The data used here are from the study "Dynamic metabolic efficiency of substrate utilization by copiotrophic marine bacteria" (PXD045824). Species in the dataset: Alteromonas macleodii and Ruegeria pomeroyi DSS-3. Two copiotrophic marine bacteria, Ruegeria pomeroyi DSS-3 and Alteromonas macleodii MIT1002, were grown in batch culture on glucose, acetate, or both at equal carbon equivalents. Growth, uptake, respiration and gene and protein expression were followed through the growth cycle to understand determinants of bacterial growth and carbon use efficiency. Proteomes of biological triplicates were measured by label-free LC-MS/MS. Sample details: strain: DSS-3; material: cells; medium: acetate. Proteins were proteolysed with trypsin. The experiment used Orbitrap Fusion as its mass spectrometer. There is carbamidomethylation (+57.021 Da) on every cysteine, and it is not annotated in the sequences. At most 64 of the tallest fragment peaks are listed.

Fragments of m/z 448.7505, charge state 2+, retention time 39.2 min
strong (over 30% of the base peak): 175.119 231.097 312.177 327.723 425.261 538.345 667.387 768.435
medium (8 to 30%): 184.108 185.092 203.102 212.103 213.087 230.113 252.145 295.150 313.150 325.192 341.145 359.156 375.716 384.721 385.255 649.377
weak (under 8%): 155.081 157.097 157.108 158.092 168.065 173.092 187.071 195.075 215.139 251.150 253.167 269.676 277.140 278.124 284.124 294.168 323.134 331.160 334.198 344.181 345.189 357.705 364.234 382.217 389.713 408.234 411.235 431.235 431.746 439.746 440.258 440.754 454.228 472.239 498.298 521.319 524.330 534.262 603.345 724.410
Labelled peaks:
ion	m/z
y1 +R	175.119
y2 +H	312.177
y3 +I	425.261
y4 +I	538.345
y4++	269.676
y5 +E	667.387
y5++	334.198
y6 +T	768.435
y6++	384.721
b3 +GAT	230.113
b4 +E	359.156
b5 +I	472.239
y1-H2O	157.108
y1-NH3	158.092
y2-H2O	294.168
y2-NH3	295.150
y3-NH3	408.234
y4-NH3	521.319
y5-H2O	649.377
y5-H2O++	325.192
y6-H2O++	375.716
y7-H2O++	411.235
b3-H2O	212.103
b4-H2O	341.145
b5-H2O	454.228
a4	331.160
p-H2O++	439.746
internal AT-H2O	155.081
internal AT	173.092
internal TE-CO	203.102
internal TE-H2O	213.087
internal TE	231.097
internal IH	251.150
internal TEI	344.181
internal IIH	364.234
Proposed peptide: GATEIIHR, probability 0.99
Calculated monoisotopic mass: 895.4876 Da
Mass error: -1.2 ppm
Bond coverage: 6 of 7
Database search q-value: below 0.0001
From protein: Propionyl-CoA carboxylase beta chain (pccB, Q5LUG0)
Protein's organism: Ruegeria pomeroyi
Order taken from the database: G1-A2